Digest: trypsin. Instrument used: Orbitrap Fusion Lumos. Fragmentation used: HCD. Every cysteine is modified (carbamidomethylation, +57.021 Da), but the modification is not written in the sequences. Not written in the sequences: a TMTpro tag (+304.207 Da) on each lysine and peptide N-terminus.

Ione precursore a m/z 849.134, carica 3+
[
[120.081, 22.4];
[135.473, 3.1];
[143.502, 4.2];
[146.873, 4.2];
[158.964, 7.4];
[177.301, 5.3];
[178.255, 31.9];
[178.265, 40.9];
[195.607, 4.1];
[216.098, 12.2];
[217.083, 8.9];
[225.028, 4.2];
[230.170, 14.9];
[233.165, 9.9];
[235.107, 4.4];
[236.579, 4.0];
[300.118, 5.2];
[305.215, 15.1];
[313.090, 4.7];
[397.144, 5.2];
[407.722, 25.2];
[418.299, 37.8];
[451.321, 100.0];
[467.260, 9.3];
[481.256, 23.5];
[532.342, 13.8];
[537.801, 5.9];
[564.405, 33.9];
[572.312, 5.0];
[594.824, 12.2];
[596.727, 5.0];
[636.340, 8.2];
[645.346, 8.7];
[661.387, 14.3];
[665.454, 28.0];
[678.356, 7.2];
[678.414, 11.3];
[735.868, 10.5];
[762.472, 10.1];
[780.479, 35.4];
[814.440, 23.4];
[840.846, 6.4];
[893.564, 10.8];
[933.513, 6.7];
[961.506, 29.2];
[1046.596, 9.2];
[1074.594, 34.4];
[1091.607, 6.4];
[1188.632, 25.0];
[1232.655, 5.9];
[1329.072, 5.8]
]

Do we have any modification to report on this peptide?
Yes, this peptide carries oxidation on H4.

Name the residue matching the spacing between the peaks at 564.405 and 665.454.
It works out to 101.049, which fits threonine (T) (residue mass 101.048).

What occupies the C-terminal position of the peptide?
K = lysine.

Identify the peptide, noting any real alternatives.
LNEH(+15.99)FLNTTDFLDTIK
Conf.: 90%
Close rivals: none

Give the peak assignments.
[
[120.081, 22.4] imm F;
[135.473, 3.1] unknown;
[143.502, 4.2] unknown;
[146.873, 4.2] unknown;
[158.964, 7.4] unknown;
[177.301, 5.3] unknown;
[178.255, 31.9] unknown;
[178.265, 40.9] unknown;
[195.607, 4.1] unknown;
[216.098, 12.2] int NT;
[217.083, 8.9] int TD;
[225.028, 4.2] unknown;
[230.170, 14.9] unknown;
[233.165, 9.9] unknown;
[235.107, 4.4] unknown;
[236.579, 4.0] unknown;
[300.118, 5.2] unknown;
[305.215, 15.1] tag ion;
[313.090, 4.7] unknown;
[397.144, 5.2] unknown;
[407.722, 25.2] b4^2+;
[418.299, 37.8] b1;
[451.321, 100.0] y1;
[467.260, 9.3] unknown;
[481.256, 23.5] b5^2+;
[532.342, 13.8] b2;
[537.801, 5.9] b6^2+;
[564.405, 33.9] y2;
[572.312, 5.0] unknown;
[594.824, 12.2] b7^2+;
[596.727, 5.0] unknown;
[636.340, 8.2] b8-H2O^2+;
[645.346, 8.7] b8^2+;
[661.387, 14.3] b3;
[665.454, 28.0] y3;
[678.356, 7.2] unknown;
[678.414, 11.3] unknown;
[735.868, 10.5] unknown;
[762.472, 10.1] y4-H2O;
[780.479, 35.4] y4;
[814.440, 23.4] b4;
[840.846, 6.4] unknown;
[893.564, 10.8] y5;
[933.513, 6.7] a5;
[961.506, 29.2] b5;
[1046.596, 9.2] a6;
[1074.594, 34.4] b6;
[1091.607, 6.4] unknown;
[1188.632, 25.0] b7;
[1232.655, 5.9] unknown;
[1329.072, 5.8] unknown
]

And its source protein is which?
Isocitrate dehydrogenase [NADP], mitochondrial (Idh2, P54071), residues 427 to 442.

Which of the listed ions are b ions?
b1, b2, b3, b4, b5, b6, b7 and b8.

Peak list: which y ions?
y1, y2, y3, y4 and y5.

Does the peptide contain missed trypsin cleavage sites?
Zero.